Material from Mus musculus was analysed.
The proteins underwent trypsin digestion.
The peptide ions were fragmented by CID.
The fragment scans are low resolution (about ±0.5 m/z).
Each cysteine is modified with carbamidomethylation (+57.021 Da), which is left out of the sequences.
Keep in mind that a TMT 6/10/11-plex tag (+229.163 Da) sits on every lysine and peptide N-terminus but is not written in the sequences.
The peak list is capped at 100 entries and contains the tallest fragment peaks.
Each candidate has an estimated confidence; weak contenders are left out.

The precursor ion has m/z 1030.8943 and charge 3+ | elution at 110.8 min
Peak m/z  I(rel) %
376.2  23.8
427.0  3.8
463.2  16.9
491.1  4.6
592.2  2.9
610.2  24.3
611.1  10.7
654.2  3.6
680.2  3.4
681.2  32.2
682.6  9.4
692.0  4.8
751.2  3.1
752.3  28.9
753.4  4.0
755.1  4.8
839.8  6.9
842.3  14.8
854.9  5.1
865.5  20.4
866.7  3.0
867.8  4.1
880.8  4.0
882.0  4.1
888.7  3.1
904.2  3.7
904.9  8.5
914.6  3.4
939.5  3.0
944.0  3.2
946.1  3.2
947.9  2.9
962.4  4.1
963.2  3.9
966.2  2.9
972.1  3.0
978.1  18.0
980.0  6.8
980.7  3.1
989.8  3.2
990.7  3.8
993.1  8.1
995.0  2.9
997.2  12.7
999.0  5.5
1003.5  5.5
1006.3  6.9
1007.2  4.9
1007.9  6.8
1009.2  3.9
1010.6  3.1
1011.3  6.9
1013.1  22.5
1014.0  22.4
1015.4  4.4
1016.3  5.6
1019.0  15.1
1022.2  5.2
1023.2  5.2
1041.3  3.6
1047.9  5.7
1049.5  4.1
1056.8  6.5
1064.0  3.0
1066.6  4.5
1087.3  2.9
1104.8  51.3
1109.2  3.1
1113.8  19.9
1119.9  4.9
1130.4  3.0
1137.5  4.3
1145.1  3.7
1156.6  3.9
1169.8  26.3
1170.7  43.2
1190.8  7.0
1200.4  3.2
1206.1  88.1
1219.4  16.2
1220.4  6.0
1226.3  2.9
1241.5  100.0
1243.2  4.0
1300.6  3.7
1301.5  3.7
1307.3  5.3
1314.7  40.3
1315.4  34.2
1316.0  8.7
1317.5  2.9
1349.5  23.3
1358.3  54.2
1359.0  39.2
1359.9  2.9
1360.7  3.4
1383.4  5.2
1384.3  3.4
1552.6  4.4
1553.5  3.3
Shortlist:
1. GIHCAIDASQTPDIVFASILAAFSK - 0.99
Precursor mass error: -0.5 ppm; Matched intensity: 49%; Cleavages seen: 8 of 24; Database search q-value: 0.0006; From protein: Adenylate kinase 2, mitochondrial (Ak2, Q9WTP6); Location: 205-229; Organism: Mus musculus; Precursor neutral mass: 3089.661 Da
Fragment ions:
ion	m/z
y1	376.2
y2	463.2
y3-H2O	592.2
y3	610.2
y3 isotope	611.1
y4	681.2
y5	752.3
y5 isotope	753.4
y6	865.5
y6 isotope	866.7
y15++ or b15++	904.9
b16++	978.1
b19++	1113.8
b20++	1169.8
b21++	1206.1
b22++	1241.5
b23++	1314.7
b24-NH3++ or b24-H2O++	1349.5
b24++	1358.3
b11	1383.4
b11 isotope	1384.3